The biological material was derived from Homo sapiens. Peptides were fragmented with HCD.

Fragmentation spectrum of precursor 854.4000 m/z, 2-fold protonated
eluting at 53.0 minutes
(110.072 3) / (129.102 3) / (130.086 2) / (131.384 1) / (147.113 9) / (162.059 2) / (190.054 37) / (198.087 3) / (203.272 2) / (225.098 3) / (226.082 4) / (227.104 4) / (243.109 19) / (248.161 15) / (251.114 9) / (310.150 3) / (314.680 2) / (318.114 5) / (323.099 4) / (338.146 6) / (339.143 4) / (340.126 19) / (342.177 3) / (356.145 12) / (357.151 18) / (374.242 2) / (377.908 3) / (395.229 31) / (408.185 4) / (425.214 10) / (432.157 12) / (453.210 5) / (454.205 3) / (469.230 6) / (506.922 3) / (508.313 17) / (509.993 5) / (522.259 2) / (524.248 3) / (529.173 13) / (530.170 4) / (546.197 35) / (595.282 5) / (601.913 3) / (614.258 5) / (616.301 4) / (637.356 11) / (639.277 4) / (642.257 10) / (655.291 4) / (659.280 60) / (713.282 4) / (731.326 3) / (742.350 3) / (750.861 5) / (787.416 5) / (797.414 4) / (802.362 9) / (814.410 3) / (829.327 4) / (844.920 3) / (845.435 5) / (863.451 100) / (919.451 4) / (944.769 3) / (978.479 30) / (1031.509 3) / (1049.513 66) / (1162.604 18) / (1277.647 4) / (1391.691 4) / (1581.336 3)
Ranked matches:
1) GMQ[+0.9840]NNIADPEELFTK, 80%
2) GMQN[+0.9840]NIADPEELFTK, 15%
Too few site-determining ions to place the modification firmly.
Protein match: Serine/threonine-protein kinase 26 (STK26, Q9P289)
Measured neutral mass: 1706.785 Da
Matched peaks (best match):
- y1-H2O, 129.102
- y1-NH3, 130.086
- y1, 147.113
- internal PE, 227.104
- y2, 248.161
- b3, 318.114
- internal NNI, 342.177
- internal PEE, 356.145
- y3, 395.229
- b4, 432.157
- internal PEEL, 469.230
- y4, 508.313
- b5-NH3, 529.173
- b5, 546.197
- internal PEELF, 616.301
- y5, 637.356
- b6-NH3, 642.257
- b6, 659.280
- y7-H2O, 845.435
- y7, 863.451
- y8, 978.479
- y9-H2O, 1031.509
- y9, 1049.513
- y10, 1162.604